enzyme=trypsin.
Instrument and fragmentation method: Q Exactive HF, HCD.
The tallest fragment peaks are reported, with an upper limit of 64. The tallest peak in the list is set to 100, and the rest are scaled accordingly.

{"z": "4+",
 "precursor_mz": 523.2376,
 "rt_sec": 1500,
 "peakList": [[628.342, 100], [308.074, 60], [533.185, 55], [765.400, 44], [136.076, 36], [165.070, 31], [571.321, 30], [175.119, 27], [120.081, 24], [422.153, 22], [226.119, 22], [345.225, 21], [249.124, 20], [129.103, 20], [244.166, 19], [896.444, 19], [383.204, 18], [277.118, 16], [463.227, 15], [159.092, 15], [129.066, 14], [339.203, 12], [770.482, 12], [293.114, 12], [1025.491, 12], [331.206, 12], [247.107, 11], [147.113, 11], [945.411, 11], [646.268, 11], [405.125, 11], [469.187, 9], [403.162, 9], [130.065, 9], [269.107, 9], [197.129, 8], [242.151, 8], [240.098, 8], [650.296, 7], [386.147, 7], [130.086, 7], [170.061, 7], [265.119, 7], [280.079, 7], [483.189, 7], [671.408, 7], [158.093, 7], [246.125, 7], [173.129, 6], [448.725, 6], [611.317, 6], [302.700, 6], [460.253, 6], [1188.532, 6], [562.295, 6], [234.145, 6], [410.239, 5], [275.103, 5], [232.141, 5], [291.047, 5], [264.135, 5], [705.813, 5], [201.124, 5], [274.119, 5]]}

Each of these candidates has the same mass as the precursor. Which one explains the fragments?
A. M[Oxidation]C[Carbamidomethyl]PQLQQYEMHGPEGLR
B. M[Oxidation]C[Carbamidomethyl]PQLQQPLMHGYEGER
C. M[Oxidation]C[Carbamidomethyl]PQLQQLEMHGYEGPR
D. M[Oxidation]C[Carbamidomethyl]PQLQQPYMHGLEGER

The peptide is M[Oxidation]C[Carbamidomethyl]PQLQQYEMHGPEGLR (A).

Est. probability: 0.99
Matched peaks: 136.076 = immonium Y, 158.093 = y1-NH3, 175.119 = y1, 226.119 = int. PQ, 242.151 = int. QL, 265.119 = int. YE-CO, 269.107 = int. MH, 275.103 = int. YE-H2O, 280.079 = a2, 293.114 = int. YE, 308.074 = b2, 339.203 = int. PQL, 345.225 = y3, 383.204 = y7²⁺, 386.147 = int. C[Carbamidomethyl]PQ, 405.125 = b3, 448.725 = y8²⁺, 469.187 = b4-CH4SO, 533.185 = b4, 571.321 = y5, 611.317 = y6-NH3, 628.342 = y6, 646.268 = b5, 650.296 = y11-NH3²⁺, 765.400 = y7, 896.444 = y8, 1025.491 = y9